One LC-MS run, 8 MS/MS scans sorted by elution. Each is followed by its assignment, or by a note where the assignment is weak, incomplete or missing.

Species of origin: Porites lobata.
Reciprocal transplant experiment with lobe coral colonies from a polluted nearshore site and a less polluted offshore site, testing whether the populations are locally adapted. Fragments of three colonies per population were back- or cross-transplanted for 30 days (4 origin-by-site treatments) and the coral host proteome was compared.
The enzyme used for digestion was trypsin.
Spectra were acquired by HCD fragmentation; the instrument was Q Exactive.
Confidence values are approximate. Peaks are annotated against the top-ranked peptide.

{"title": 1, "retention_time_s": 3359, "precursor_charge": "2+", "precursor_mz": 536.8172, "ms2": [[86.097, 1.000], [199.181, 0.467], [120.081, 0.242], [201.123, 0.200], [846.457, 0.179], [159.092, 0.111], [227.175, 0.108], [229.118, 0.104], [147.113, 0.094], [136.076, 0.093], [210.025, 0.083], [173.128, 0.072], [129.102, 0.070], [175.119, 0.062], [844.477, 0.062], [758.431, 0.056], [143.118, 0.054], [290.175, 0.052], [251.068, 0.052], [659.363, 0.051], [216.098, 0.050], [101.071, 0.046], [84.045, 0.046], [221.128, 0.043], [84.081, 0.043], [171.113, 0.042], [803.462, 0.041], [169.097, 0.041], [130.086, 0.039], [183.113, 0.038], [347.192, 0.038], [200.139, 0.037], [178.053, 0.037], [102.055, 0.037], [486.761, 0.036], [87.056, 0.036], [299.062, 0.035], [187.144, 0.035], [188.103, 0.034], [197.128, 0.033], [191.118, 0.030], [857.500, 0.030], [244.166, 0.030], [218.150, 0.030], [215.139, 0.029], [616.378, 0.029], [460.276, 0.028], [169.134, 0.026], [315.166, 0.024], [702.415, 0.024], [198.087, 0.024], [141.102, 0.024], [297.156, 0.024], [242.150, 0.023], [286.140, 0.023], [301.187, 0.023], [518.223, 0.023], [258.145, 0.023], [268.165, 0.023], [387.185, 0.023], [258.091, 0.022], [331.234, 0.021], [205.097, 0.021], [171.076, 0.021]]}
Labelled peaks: [(84.045, "immonium E-H2O"), (84.081, "immonium K-NH3"), (86.097, "immonium L/I"), (102.055, "immonium E"), (129.102, "y1-H2O"), (130.086, "y1-NH3"), (147.113, "y1"), (173.128, "int. IS-CO"), (183.113, "int. IS-H2O"), (199.181, "a2"), (201.123, "int. IS"), (227.175, "b2"), (229.118, "int. DI"), (258.145, "y2-H2O"), (347.192, "y3"), (387.185, "int. ISAD"), (460.276, "y4"), (846.457, "y8")]
Call: LISADILAEK (prob. 0.45); alternatively other (prob. 0.55)

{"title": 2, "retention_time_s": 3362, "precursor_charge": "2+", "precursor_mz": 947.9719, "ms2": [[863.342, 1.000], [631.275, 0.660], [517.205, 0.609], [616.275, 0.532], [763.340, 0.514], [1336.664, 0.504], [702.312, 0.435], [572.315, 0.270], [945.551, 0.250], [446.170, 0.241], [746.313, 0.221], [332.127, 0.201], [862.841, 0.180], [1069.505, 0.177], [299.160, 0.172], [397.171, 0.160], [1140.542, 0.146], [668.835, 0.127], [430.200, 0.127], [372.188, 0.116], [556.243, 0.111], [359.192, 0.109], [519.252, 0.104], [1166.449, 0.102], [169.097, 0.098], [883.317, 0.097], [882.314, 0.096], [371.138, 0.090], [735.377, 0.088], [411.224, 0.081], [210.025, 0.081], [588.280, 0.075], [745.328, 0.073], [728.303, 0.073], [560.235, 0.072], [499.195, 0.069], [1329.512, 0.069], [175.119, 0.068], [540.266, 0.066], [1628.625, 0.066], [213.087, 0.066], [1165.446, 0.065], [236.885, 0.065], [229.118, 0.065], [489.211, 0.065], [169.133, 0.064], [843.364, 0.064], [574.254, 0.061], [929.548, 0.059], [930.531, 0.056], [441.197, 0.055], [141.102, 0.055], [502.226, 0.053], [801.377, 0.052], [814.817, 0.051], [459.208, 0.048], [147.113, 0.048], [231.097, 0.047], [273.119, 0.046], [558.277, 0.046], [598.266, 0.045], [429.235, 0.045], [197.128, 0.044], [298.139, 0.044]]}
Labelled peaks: [(175.119, "y1"), (229.118, "b2"), (411.224, "b4-H2O"), (429.235, "b4"), (540.266, "b5-H2O"), (558.277, "b5"), (572.315, "y5"), (668.835, "y12²⁺"), (735.377, "y6"), (1069.505, "y9"), (1140.542, "y10"), (1336.664, "y12")]
Call: LDVTEPVAGNYYPVNSR picked at isotope +1 (prob. 0.99)
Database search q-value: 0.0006

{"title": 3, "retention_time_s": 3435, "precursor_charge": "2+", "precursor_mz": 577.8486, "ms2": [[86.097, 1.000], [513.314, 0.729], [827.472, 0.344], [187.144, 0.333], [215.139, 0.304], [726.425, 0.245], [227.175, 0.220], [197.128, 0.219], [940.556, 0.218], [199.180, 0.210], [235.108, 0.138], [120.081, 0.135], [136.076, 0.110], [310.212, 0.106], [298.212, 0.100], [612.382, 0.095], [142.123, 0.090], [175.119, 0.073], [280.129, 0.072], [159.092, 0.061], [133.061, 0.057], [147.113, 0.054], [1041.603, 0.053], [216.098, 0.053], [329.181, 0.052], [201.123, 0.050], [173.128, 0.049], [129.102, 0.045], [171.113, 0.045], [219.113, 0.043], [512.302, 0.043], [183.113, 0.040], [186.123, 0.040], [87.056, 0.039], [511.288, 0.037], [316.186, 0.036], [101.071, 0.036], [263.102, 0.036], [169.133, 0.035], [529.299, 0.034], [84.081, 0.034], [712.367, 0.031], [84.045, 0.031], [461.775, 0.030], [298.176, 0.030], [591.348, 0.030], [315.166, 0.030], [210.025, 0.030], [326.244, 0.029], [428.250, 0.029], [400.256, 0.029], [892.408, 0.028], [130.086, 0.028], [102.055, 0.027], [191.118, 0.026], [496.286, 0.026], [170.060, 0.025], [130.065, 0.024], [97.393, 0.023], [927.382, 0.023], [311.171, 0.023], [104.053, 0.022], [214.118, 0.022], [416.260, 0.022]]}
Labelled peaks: [(86.097, "immonium L/I"), (87.056, "immonium N"), (171.113, "int. GL"), (175.119, "y1"), (186.123, "int. NV-CO"), (187.144, "a2"), (197.128, "b2-H2O"), (214.118, "int. NV"), (215.139, "b2"), (216.098, "int. TN"), (298.176, "int. TLT-H2O"), (310.212, "b3-H2O"), (311.171, "int. NVP"), (315.166, "int. TNV"), (316.186, "int. TLT"), (329.181, "int. LTN"), (416.260, "y4"), (428.250, "int. LTNV"), (461.775, "y9-H2O²⁺"), (496.286, "y5-NH3"), (512.302, "y10-H2O²⁺"), (513.314, "y5"), (612.382, "y6"), (726.425, "y7"), (827.472, "y8"), (940.556, "y9"), (1041.603, "y10")]
Call: ITLTNVPGLAR (prob. 0.99)
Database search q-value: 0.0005 | From protein: Plastin-3 (PLOB_00006418, A0ABN8N8U2) | Protein positions: 795-805 | Specificity: one end was not made by the enzyme

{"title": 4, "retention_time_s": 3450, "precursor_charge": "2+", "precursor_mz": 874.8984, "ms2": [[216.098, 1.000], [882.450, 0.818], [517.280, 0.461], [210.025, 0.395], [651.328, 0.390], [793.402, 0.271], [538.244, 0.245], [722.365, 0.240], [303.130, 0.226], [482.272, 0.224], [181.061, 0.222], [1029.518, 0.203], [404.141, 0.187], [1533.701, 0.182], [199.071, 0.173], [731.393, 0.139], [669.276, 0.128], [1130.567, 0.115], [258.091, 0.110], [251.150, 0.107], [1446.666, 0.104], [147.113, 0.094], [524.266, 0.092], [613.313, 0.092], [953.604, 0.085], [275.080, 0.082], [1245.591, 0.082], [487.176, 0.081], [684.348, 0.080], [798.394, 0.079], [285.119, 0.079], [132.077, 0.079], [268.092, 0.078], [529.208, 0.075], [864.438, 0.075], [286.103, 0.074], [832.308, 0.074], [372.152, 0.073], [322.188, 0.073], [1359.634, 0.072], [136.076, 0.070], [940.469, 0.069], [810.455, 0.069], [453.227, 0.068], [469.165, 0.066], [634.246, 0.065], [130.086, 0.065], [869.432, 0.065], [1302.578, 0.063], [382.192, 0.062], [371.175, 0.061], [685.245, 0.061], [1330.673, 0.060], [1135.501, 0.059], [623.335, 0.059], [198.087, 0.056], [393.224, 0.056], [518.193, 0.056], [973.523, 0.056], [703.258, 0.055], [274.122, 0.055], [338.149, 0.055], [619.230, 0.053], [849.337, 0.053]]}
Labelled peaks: [(198.087, "b2-H2O"), (199.071, "b2-NH3"), (216.098, "b2"), (251.150, "int. HI"), (285.119, "b3-H2O"), (286.103, "b3-NH3"), (303.130, "b3"), (322.188, "int. HIA"), (372.152, "b4-H2O"), (382.192, "int. MHI"), (393.224, "int. HIAA"), (404.141, "int. SSND"), (453.227, "int. AMHI"), (482.272, "y5"), (487.176, "b5-NH3"), (538.244, "int. PTAMH"), (613.313, "y6"), (619.230, "b6"), (651.328, "int. PTAMHI"), (684.348, "y7"), (703.258, "b7-NH3"), (849.337, "b8-H2O"), (864.438, "y9-H2O"), (882.450, "y9"), (1029.518, "y10"), (1130.567, "y11"), (1245.591, "y12"), (1359.634, "y13"), (1446.666, "y14"), (1533.701, "y15")]
Call: SQSSNDTFPTAMHIAAA (prob. 0.99)
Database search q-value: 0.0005 | From protein: fumarate hydratase (PLOB_00008782, A0ABN8QRP1) | Protein positions: 172-188 | Specificity: one end was not made by the enzyme

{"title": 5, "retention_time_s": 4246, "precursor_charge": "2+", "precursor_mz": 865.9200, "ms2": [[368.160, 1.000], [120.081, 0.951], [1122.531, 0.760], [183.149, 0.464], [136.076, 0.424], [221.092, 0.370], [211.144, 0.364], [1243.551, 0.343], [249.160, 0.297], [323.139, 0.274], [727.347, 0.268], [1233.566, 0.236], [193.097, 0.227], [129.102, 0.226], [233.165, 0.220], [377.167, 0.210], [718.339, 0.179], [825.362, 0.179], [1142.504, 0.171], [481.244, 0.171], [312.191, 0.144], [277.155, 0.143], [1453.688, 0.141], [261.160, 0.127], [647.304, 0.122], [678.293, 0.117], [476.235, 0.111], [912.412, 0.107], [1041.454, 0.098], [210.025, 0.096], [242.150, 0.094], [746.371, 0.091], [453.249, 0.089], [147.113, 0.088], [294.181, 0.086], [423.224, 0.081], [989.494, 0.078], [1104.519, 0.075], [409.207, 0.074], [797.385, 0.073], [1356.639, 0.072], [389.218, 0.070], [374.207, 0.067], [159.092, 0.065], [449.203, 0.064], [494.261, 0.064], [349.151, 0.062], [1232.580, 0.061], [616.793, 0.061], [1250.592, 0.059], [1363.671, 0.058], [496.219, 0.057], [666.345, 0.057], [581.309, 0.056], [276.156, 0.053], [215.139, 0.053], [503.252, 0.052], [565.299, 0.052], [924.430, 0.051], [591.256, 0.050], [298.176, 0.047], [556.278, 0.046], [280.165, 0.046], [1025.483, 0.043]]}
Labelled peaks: [(120.081, "immonium F"), (129.102, "y1-H2O"), (136.076, "immonium Y"), (147.113, "y1"), (249.160, "a2"), (276.156, "y2"), (277.155, "b2"), (294.181, "int. PLT-H2O"), (312.191, "int. PLT"), (374.207, "b3"), (423.224, "y3"), (494.261, "y4"), (565.299, "y5"), (666.345, "y6"), (718.339, "y13-H2O²⁺"), (727.347, "y13²⁺"), (797.385, "y7"), (912.412, "y8"), (1041.454, "y9"), (1142.504, "y10"), (1243.551, "y11"), (1356.639, "y12"), (1453.688, "y13")]
Call: IYPLTTEDMTAAFEK picked at isotope +1 (prob. 0.99)
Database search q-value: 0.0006 | From protein: Glycylpeptide N-tetradecanoyltransferase (PLOB_00037366, A0ABN8P5J3) | Protein positions: 362-376

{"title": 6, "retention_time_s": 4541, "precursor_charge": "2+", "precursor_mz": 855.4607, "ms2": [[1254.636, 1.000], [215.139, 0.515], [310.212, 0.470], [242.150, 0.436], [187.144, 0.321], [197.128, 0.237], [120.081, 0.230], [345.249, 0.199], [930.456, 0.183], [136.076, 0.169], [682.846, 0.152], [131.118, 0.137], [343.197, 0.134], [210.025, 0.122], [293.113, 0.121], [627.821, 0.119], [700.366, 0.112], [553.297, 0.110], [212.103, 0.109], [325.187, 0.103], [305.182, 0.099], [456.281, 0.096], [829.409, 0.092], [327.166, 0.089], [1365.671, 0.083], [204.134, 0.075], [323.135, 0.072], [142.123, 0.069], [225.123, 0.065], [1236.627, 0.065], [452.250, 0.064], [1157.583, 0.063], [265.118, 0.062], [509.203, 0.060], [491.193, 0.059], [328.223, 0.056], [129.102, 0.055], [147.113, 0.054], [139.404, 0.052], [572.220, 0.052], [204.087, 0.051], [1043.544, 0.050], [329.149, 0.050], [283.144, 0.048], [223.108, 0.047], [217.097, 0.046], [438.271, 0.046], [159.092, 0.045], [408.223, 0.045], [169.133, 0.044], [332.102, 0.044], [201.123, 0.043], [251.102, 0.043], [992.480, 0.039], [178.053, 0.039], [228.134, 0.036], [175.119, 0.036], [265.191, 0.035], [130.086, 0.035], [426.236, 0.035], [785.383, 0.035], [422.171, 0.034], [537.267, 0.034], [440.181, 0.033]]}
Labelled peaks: [(120.081, "immonium F"), (129.102, "y1-H2O"), (130.086, "y1-NH3"), (147.113, "y1"), (187.144, "a2"), (197.128, "b2-H2O"), (204.134, "y2"), (212.103, "int. PN"), (215.139, "b2"), (228.134, "int. NL"), (242.150, "int. LQ"), (305.182, "y3"), (310.212, "b3-H2O"), (325.187, "int. PNL"), (328.223, "b3"), (343.197, "int. TLQ"), (426.236, "int. PNLT"), (438.271, "b4-H2O"), (452.250, "y4"), (456.281, "b4"), (553.297, "y5"), (627.821, "y11²⁺"), (682.846, "y12-H2O²⁺"), (700.366, "y6"), (829.409, "y7"), (930.456, "y8"), (1043.544, "y9"), (1157.583, "y10"), (1236.627, "y11-H2O"), (1254.636, "y11"), (1365.671, "y12-NH3")]
Call: LTLQPNLTEFTFTGK (prob. 0.99)
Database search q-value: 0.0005 | From protein: Aminopeptidase (PLOB_00022238, A0ABN8NND9) | Protein positions: 71-85 | Specificity: one end was not made by the enzyme

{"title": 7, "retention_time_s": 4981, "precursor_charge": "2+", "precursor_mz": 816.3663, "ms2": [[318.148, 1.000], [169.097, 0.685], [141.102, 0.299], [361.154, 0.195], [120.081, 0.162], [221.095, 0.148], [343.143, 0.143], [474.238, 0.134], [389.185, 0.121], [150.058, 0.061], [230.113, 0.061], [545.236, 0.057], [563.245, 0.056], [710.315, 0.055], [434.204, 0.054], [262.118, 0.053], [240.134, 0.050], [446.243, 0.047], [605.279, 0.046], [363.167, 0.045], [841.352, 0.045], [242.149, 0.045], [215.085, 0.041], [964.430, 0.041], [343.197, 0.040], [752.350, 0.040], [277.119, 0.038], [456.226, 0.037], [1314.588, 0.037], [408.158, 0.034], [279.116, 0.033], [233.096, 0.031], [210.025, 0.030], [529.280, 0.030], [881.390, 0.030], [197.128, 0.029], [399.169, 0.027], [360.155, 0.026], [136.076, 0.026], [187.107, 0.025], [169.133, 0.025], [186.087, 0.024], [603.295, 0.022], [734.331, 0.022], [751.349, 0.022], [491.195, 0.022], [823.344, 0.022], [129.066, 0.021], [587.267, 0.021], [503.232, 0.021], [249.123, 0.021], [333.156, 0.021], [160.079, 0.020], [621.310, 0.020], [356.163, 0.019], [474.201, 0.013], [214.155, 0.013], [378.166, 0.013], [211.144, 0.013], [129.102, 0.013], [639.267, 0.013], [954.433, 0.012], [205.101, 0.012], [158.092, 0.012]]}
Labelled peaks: [(120.081, "immonium F"), (141.102, "int. AP-CO"), (150.058, "y1"), (158.092, "int. NA-CO"), (169.097, "int. AP"), (186.087, "int. NA"), (205.101, "a2"), (214.155, "int. QI-CO"), (215.085, "b2-H2O"), (221.095, "y2"), (230.113, "int. TQ"), (233.096, "b2"), (240.134, "int. APA"), (242.149, "int. QI"), (249.123, "int. TF"), (262.118, "int. FN"), (277.119, "int. FE"), (279.116, "int. MF"), (318.148, "y3"), (333.156, "a3"), (343.143, "b3-H2O"), (343.197, "int. TQI"), (360.155, "int. FET-H2O"), (361.154, "b3"), (363.167, "int. TFN"), (378.166, "int. FET"), (389.185, "y4"), (408.158, "int. MFE"), (434.204, "int. TFNA"), (446.243, "a4"), (456.226, "b4-H2O"), (474.238, "b4"), (503.232, "y5"), (587.267, "b5-H2O"), (605.279, "b5"), (734.331, "b6-H2O"), (751.349, "y7"), (752.350, "b6"), (881.390, "b7"), (964.430, "b8-H2O"), (1314.588, "b11")]
Call: MTQIMFETFNAPAM (prob. 0.99)
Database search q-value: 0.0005 | From protein: Beta-actin (PLOB_00035721, A0ABN8MVN0) | Protein positions: 120-133 | Specificity: one end was not made by the enzyme

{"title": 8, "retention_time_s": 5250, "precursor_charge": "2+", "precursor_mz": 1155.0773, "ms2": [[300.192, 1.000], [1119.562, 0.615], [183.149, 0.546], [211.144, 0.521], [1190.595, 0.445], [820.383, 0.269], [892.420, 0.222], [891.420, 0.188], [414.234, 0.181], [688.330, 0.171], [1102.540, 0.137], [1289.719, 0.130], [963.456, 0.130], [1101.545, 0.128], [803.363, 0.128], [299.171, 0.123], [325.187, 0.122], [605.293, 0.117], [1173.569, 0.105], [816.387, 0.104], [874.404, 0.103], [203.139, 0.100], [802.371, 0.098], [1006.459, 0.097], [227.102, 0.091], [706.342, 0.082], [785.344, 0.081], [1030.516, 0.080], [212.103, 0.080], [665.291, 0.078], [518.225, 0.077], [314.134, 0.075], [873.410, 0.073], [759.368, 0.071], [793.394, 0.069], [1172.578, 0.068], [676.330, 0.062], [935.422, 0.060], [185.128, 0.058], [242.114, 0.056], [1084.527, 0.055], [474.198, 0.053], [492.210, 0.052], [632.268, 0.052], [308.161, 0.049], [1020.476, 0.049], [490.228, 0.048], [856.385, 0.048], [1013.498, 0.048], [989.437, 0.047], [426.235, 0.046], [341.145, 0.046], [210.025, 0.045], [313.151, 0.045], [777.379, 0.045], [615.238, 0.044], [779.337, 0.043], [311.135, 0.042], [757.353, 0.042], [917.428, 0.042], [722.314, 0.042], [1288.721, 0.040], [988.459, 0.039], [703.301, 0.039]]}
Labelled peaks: [(183.149, "int. PI-CO"), (185.128, "b2"), (203.139, "y2"), (211.144, "int. PI"), (212.103, "int. NP"), (227.102, "int. PE"), (242.114, "int. PGS"), (299.171, "b3"), (300.192, "y3"), (313.151, "int. TNP"), (314.134, "int. PES"), (325.187, "int. INP"), (341.145, "int. NPE"), (414.234, "y4"), (426.235, "int. LTNP"), (492.210, "int. PGSSY"), (518.225, "int. PESGF"), (605.293, "int. PGSSYL"), (665.291, "int. PESGFF"), (816.387, "b8"), (963.456, "b9"), (1020.476, "b10"), (1101.545, "b11-H2O"), (1102.540, "b11-H2O M+1"), (1172.578, "b12-H2O")]
Call: AINPESGFFGVAPGSSYLTNPIA (prob. 0.85); alternatively other (prob. 0.15)
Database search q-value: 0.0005 | From protein: phosphoenolpyruvate carboxykinase (GTP) (PLOB_00004381, A0ABN8QBF0) | Protein positions: 321-343 | Specificity: one end was not made by the enzyme